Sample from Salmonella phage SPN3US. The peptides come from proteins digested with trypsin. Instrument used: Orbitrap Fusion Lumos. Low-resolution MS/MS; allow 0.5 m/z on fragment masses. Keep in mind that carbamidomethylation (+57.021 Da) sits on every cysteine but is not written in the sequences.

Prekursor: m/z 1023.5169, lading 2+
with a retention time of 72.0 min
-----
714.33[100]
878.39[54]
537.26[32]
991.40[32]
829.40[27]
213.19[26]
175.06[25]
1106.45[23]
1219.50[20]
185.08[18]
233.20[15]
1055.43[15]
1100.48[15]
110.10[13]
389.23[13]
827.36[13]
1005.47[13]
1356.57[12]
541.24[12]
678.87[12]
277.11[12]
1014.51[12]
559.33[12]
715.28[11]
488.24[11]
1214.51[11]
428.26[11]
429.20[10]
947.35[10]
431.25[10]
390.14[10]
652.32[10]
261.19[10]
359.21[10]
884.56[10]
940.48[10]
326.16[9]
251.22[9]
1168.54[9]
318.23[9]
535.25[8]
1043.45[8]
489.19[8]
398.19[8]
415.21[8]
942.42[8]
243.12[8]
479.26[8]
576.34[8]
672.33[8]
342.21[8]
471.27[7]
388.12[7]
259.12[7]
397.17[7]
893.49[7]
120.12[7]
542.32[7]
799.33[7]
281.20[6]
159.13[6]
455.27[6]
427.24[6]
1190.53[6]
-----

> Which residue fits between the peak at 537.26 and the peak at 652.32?
The two peaks differ by 115.06; this matches aspartate (D), residue mass 115.03.

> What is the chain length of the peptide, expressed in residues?
The peptide has 17 residues.

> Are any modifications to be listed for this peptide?
No.

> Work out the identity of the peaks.
imm. H = 110.10; y1 = 175.06; a2 = 233.20; b2-H2O = 243.12; b2 = 261.19; b3 = 389.23; y4 = 537.26; b5-H2O = 559.33; y5 = 652.32; b6-H2O = 672.33; y11++ = 678.87; a7 = 799.33; b7 = 827.36; y14++ = 829.40; y7 = 878.39; y15-H2O++ = 884.56; y15++ = 893.49; b8 = 940.48; y8 = 991.40; parent-H2O++ = 1014.51; b9 = 1055.43; y9 = 1106.45; b10 = 1168.54; y10 = 1219.50; y11 = 1356.57

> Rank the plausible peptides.
#1 FIQSTLHLDIPEDYQAR [99%]

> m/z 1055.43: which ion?
The annotation at m/z 1055.43 is b9, which stands for the first 9 residues (FIQSTLHLD), charge 1+.

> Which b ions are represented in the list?
b2, b3, b7, b8, b9 and b10.